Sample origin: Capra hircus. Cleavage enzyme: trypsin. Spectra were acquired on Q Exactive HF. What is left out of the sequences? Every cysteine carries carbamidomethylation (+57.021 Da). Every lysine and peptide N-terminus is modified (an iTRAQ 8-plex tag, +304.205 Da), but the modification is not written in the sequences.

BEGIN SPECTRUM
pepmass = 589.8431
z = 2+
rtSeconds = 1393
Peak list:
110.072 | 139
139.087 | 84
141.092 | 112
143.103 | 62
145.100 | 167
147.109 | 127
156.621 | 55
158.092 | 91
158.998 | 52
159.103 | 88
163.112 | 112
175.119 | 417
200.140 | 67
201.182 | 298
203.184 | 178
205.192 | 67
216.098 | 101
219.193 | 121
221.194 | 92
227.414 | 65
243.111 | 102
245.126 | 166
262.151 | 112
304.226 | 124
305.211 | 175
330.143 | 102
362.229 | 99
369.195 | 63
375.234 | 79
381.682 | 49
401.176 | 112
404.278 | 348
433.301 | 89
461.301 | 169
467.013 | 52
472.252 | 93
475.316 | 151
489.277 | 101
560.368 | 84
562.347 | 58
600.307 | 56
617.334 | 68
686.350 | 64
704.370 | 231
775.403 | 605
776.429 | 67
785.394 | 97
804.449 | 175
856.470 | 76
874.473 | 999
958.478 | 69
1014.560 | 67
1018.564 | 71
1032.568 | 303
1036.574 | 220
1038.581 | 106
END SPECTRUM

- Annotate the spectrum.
  m/z 158.092: y1-NH3
m/z 175.119: y1
m/z 245.126: y2-NH3
m/z 262.151: y2
m/z 305.211: whole tag
m/z 330.143: int SQN
m/z 375.234: y3
m/z 401.176: int ASQN
m/z 404.278: b1
m/z 472.252: y4-NH3
m/z 475.316: b2
m/z 489.277: y4
m/z 562.347: b3
m/z 600.307: y5-NH3
m/z 617.334: y5
m/z 686.350: y6-H2O
m/z 704.370: y6
m/z 775.403: y7
m/z 804.449: b5

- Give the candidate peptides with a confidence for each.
  VASQNISR
Match probability: 99%

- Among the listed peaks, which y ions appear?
  y1, y2, y3, y4, y5, y6 and y7.

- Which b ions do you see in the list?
  b1, b2, b3 and b5.

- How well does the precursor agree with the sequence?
  The calculated m/z comes out at 589.8434, for an error of -0.5 ppm.